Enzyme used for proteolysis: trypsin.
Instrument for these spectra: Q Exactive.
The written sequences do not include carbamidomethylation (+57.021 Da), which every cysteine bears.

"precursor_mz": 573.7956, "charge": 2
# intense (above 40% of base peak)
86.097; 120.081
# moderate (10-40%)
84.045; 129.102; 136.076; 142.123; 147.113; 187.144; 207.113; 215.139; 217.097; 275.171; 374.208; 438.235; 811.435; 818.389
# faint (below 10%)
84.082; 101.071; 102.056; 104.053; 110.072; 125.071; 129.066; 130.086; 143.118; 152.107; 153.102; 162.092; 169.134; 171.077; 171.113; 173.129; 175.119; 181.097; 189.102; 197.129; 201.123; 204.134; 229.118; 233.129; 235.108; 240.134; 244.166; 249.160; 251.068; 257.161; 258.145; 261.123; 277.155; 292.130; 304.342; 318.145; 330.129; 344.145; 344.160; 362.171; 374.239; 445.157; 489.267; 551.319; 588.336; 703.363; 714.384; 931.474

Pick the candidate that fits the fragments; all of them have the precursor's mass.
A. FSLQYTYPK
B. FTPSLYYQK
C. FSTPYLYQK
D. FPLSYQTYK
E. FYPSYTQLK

C fits best.

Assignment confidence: very strong, 99%
Fragment matches: {"y1 +K": 147.113, "y2 +Q": 275.171, "y3 +Y": 438.235, "y4 +L": 551.319, "y5 +Y": 714.384, "y6 +P": 811.435, "b2 +FS": 235.108, "y1-H2O": 129.102, "y1-NH3": 130.086, "y2-H2O": 257.161, "y2-NH3": 258.145, "b2-H2O": 217.097, "b3-H2O": 318.145, "a2": 207.113, "int(PY-CO)": 233.129, "int(YL-CO)": 249.160, "int(PY)": 261.123, "int(YL)": 277.155, "int(YQ)": 292.130, "int(TPY-H2O)": 344.160, "int(TPY)": 362.171, "int(PYL)": 374.208, "Q-NH3 immonium": 84.045, "K-NH3 immonium": 84.082, "L/I immonium": 86.097, "Q immonium": 101.071, "F immonium": 120.081, "Y immonium": 136.076}